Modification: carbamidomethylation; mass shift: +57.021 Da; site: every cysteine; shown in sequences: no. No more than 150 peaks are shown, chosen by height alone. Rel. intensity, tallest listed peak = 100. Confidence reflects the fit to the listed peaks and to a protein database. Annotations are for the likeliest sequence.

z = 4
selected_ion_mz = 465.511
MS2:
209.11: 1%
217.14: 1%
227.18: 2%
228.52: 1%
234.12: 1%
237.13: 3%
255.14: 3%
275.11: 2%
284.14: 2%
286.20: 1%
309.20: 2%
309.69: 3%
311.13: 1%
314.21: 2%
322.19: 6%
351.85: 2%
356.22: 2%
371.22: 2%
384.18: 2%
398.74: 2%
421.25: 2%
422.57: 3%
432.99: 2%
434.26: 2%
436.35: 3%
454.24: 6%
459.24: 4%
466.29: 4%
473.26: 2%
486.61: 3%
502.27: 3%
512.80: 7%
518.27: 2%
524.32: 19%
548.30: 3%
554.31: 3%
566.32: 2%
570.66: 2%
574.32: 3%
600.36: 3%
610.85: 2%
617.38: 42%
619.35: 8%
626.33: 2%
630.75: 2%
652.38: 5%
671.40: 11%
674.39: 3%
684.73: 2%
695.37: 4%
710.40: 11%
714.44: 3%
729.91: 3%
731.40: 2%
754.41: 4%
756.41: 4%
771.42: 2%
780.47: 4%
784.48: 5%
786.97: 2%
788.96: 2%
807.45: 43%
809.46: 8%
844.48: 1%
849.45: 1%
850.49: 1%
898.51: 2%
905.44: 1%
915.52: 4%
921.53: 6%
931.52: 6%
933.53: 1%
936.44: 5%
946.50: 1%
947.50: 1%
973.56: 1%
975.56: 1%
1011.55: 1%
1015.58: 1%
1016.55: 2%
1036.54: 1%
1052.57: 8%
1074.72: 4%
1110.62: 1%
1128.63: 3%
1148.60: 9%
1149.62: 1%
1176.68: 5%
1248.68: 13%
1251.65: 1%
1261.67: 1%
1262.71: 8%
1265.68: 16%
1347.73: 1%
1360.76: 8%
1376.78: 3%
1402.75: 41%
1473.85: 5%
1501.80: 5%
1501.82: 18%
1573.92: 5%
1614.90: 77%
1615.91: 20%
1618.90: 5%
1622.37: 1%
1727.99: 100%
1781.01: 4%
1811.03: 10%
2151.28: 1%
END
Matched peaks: {"255.14": "y2", "524.32": "y5", "710.40": "y6", "807.45": "y7", "1128.63": "y10", "1265.68": "y11", "422.57": "y11(3+)", "1402.75": "y12", "1501.82": "y13", "1614.90": "y14", "1727.99": "y15", "731.40": "b6", "844.48": "b7", "915.52": "b8", "1052.57": "b9", "1149.62": "b10", "237.13": "y2-H2O", "217.14": "a2", "284.14": "internal PW", "322.19": "internal HLA", "454.24": "internal PWGL", "459.24": "internal HHLA", "652.38": "internal PWGLVV", "1615.91": "y14 isotope"}
Top candidate: MILVHHLAHPWGLVVH (prob. 99%)
Calculated mass: 1858.0188 Da; Matched intensity: 57%; Bond coverage: 12 of 15; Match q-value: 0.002; Cleavage: one end was not made by the enzyme

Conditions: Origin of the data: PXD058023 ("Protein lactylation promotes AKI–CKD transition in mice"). Taxon: Mus musculus. The sample: material: kidney. Proteolysis: trypsin. Instrument | timsTOF Pro. Processing: isotope clusters collapsed and converted to charge 1; other peaks left as measured.